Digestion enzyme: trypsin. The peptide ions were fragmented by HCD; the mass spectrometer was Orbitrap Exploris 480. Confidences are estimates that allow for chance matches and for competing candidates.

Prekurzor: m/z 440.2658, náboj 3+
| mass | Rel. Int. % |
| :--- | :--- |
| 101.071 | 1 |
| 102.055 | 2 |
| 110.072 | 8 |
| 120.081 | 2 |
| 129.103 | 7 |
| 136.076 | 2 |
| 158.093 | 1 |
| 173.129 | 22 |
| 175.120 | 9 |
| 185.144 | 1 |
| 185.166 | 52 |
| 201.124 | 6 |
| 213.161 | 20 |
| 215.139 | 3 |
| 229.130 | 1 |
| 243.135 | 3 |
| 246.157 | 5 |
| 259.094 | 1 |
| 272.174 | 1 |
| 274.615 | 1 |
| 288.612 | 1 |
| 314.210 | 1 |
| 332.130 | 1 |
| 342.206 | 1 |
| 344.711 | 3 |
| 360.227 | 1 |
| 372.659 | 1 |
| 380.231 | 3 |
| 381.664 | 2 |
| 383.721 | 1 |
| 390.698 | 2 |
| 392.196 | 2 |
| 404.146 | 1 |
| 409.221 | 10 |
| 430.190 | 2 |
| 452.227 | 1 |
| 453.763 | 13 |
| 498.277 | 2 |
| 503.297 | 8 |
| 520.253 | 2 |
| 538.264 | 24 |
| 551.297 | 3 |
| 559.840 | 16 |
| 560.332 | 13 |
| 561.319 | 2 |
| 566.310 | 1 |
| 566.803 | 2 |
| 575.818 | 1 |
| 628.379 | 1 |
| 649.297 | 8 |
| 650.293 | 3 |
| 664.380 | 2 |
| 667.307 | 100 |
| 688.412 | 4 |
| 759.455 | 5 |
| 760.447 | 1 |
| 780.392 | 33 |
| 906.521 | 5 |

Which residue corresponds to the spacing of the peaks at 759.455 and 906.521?
The step is 147.066; phenylalanine (F) has residue mass 147.068 and matches it.

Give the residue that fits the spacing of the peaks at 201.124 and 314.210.
The difference is 113.086, which corresponds to leucine or isoleucine (L/I), residue mass 113.084.

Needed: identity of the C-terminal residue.
R, that is, arginine.

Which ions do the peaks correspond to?
imm(E) 102.055
imm(F) 120.081
y1-NH3 158.093
a2 173.129
y1 175.120
b2 201.124
y2-NH3 229.130
y2 246.157
b3 314.210
y6^2 344.711
y7^2 380.231
y8^2 453.763
y4 503.297
y10^2 559.840
y6 688.412
y7 759.455
y8 906.521

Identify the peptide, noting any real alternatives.
TVLVFAKGEKAR (confidence 0.90)

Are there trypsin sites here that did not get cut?
The enzyme failed to cut after K7 and K10, giving a count of 2.

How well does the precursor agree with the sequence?
From the calculated m/z, 440.2662, an error of -1.0 ppm follows.